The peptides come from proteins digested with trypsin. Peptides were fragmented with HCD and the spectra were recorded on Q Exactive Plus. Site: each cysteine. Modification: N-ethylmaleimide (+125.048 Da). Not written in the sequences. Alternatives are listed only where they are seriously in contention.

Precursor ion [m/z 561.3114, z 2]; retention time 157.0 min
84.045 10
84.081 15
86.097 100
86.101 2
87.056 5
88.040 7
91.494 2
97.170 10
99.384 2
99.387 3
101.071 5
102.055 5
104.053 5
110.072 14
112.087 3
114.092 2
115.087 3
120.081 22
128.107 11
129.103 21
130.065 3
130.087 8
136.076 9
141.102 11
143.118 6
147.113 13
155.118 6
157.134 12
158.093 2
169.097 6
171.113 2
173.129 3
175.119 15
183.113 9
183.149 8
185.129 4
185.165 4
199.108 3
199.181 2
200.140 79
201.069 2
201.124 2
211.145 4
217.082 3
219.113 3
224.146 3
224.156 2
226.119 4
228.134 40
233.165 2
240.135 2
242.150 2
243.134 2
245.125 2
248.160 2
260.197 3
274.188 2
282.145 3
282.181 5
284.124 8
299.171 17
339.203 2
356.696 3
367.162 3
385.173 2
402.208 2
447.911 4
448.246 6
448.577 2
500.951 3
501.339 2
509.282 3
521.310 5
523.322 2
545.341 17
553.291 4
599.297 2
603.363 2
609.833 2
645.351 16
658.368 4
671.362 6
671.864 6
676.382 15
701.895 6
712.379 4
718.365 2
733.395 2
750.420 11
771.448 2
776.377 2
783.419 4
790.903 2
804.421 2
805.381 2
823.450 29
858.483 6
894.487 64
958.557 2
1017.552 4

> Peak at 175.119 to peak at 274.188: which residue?
The residue matching the gap of 99.069 is valine (V), residue mass 99.068.

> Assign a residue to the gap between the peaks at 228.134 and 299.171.
The peaks are 71.037 apart, matching alanine (A) with residue mass 71.037.

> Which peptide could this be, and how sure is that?
NIAFMGTLVR
Est. probability: 99%

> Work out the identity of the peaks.
L/I immonium (86.097), a2 (200.140), y8 (894.487), b2 (228.134), y7 (823.450), F immonium (120.081), y5 (545.341), b3 (299.171), y1 (175.119), y6 (676.382), internal IA-CO (157.134), M immonium (104.053), a1 (87.056), internal IA (185.129), y6-H2O (658.368), b3-NH3 (282.145), internal AF (219.113), R-NH3 immonium (112.087), y1-NH3 (158.093), y2 (274.188)

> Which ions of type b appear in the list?
b2 and b3.

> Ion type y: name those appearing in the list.
y1, y2, y5, y6, y7 and y8.

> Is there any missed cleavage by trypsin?
None.

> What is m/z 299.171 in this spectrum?
You are looking at b3 at m/z 299.171, which corresponds to the first 3 residues (NIA), charge 1+.